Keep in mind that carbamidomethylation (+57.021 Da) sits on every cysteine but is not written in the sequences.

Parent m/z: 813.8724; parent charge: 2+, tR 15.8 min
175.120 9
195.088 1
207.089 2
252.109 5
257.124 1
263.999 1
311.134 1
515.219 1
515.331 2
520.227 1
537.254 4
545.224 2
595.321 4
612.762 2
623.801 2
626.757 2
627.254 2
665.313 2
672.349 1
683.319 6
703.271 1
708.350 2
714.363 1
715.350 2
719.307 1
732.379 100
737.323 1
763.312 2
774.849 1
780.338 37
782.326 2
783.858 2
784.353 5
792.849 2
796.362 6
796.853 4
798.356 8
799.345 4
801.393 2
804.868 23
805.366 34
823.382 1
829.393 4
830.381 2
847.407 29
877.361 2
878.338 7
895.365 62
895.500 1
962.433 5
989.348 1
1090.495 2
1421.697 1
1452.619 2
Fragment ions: {"175.120": "y1", "595.321": "y5", "732.379": "y6", "847.407": "y7", "962.433": "y8", "1090.495": "y9", "623.801": "y10++", "252.109": "b2", "537.254": "b4", "665.313": "b5", "780.338": "b6", "895.365": "b7", "545.224": "b9++", "626.757": "b10++", "1452.619": "b12", "714.363": "y6-H2O", "715.350": "y6-NH3", "829.393": "y7-H2O", "830.381": "y7-NH3", "520.227": "b4-NH3", "763.312": "b6-NH3", "877.361": "b7-H2O", "878.338": "b7-NH3", "804.868": "parent-H2O++", "805.366": "parent-NH3++", "195.088": "int HG", "515.219": "int RQDD", "627.254": "b10++ M+1"}
Assignment: HNERQDDHGYISR [very strong]
Modifications: none
Formula: C66H99N25O24
Calculated monoisotopic mass: 1625.7295 Da
Precursor error: +0.5 ppm
Explained intensity: 85%
From protein: Alpha-crystallin A chain (CRYAA, P02489)
Position in protein: 100-112
Measured neutral mass: 1625.730 Da

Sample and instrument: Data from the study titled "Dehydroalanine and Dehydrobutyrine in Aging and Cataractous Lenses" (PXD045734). Source species: Homo sapiens. Experimental condition: material: lens fiber cells; extract: urea-insoluble fraction. Digestion protease: trypsin. Fragment spectra were generated by HCD and measured on Q Exactive.